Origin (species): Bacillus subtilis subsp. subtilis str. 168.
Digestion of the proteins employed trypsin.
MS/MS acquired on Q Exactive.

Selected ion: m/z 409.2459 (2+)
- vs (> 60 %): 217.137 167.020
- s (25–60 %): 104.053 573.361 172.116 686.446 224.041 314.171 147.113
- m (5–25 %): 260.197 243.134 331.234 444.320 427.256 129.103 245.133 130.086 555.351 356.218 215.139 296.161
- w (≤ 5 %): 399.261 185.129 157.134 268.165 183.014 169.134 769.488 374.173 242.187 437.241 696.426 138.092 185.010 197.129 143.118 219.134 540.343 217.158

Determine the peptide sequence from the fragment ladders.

Charge 2+ and m/z 409.2459 put the neutral mass of the precursor at 816.477 Da.

y ions: C-terminus first, starting mass water plus a proton (19.018):
y1 147.113: +128.095 = K
y2 260.197: +113.084 = L/I
y3 331.234: +71.037 = A
y4 444.320: +113.086 = L/I
y5 573.361: +129.041 = E
y6 686.446: +113.085 = L/I
Step from the final y ion to the whole peptide (MH+): 131.04 = M

From a start of one proton (1.007), the b ions read from the N-terminal end:
b2 245.133: +244.126 = a gap consistent with F + P, or L/I + M
b3 374.173: +129.040 = E

With a calculated mass of 816.478 Da, MLELAIK is the matched peptide. These steps cannot tell L from I.

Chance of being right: 99%
What each peak is: imm. M (104.053), y1-H2O+ (129.103), y1-NH3+ (130.086), y1+ (147.113), internal LA-CO (157.134), internal LA (185.129), internal LE-CO (215.139), a2+ (217.137), y2-H2O+ (242.187), internal LE (243.134), b2+ (245.133), y2+ (260.197), internal ELA-H2O (296.161), internal ELA (314.171), y3+ (331.234), internal LEL (356.218), b3+ (374.173), internal LELA (427.256), y4+ (444.320), y5-H2O+ (555.351), y5+ (573.361), y6+ (686.446)